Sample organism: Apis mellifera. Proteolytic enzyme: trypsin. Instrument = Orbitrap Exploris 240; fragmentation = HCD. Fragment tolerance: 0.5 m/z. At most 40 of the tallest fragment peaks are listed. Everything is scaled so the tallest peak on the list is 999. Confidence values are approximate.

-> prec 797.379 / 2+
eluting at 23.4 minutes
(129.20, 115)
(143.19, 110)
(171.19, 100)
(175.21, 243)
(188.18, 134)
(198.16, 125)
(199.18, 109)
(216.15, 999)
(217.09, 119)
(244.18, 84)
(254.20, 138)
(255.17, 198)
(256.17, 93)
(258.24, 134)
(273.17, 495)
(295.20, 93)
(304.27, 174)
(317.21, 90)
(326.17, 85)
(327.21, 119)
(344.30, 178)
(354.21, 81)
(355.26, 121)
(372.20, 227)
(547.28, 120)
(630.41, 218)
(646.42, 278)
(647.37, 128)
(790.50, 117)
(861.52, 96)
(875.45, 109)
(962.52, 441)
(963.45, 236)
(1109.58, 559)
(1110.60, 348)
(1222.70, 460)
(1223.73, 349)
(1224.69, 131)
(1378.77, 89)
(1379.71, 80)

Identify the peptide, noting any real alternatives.
NTGVLFSNDVNEER (confident)

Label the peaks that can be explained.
{"216.15": "b2", "1109.58": "y9", "273.17": "b3", "1222.70": "y10", "962.52": "y8", "1223.73": "y10 iso1", "1110.60": "y9 iso1", "646.42": "y5", "175.21": "y1", "963.45": "y8 iso1", "372.20": "b4", "255.17": "b3-H2O", "344.30": "a4", "304.27": "y2", "188.18": "a2", "647.37": "y5 iso1", "198.16": "b2-H2O", "355.26": "b4-NH3", "547.28": "y4", "875.45": "y7", "1378.77": "y12", "354.21": "b4-H2O", "1379.71": "y12 iso1"}

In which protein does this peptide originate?
25S rRNA (Cytosine-C(5))-methyltransferase nop2 (LOC726212, A0A7M7IJF7), residues 519 to 532.

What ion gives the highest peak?
Assignment for m/z 216.15: b2, i.e. the first 2 residues (NT), charge 1+.